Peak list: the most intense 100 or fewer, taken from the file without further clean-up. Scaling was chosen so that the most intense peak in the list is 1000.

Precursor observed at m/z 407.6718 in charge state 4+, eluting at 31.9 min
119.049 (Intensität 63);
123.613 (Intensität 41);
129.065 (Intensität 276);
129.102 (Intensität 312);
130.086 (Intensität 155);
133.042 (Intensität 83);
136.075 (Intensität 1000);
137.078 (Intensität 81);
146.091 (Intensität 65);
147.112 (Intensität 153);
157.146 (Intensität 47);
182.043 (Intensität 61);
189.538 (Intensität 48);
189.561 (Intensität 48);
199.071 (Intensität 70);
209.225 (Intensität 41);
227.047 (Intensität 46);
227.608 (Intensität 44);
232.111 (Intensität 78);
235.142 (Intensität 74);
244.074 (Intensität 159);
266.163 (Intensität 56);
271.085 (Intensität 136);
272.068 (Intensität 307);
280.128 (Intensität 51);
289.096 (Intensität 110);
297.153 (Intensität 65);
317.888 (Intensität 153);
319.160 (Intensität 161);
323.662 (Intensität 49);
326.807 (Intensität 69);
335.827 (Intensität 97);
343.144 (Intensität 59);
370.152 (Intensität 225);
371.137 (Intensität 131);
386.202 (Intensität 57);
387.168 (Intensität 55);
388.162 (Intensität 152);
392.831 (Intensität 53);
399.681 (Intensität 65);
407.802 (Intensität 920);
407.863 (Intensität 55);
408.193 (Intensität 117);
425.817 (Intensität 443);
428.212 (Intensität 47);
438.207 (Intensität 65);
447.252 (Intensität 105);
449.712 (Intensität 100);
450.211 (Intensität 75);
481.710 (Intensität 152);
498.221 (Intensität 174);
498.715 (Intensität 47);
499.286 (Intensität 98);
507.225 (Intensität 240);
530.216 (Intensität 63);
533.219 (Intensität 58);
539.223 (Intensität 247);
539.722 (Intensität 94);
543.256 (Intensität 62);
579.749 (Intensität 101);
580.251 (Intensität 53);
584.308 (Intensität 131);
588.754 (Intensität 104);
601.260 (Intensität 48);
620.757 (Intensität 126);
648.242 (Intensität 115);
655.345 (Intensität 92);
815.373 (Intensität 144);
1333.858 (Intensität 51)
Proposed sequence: QC(cam)VYDM(ox)C(cam)AHKGDK (0.99)
Calculated monoisotopic mass: 1626.6589 Da; Mass error: -0.5 ppm; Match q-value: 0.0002; Protein: Mucin-2 (Fcgbp, E9Q9C6); Location: 2253-2265; Measured neutral mass: 1626.658 Da
Interpreted peaks:
147.112,y1 +K
319.160,y3 +GD
447.252,y4 +K
584.308,y5 +H
655.345,y6 +A
815.373,y7 +C(cam)
481.710,y8²⁺ +M(ox)
539.223,y9²⁺ +D
620.757,y10²⁺ +Y
289.096,b2 +QC(cam)
388.162,b3 +V
129.102,y1-H2O
130.086,y1-NH3
399.681,y7-NH3²⁺
449.712,y8-CH4SO²⁺
507.225,y9-CH4SO²⁺
530.216,y9-H2O²⁺
588.754,y10-CH4SO²⁺
271.085,b2-H2O
272.068,b2-NH3
370.152,b3-H2O
371.137,b3-NH3
533.219,b4-H2O
648.242,b5-H2O
438.207,internal HKGD
133.042,immonium C(cam)
136.075,immonium Y
137.078,immonium Y M+1
450.211,y8-CH4SO²⁺ M+1
539.722,y9²⁺ M+1

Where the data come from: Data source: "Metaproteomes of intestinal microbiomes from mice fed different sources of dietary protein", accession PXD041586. Recorded for this sample: strain: C57BL/6J; material: feces; treatment: 20% casein protein diet. Digested with trypsin. The instrument was Q Exactive HF, and the fragmentation method was HCD.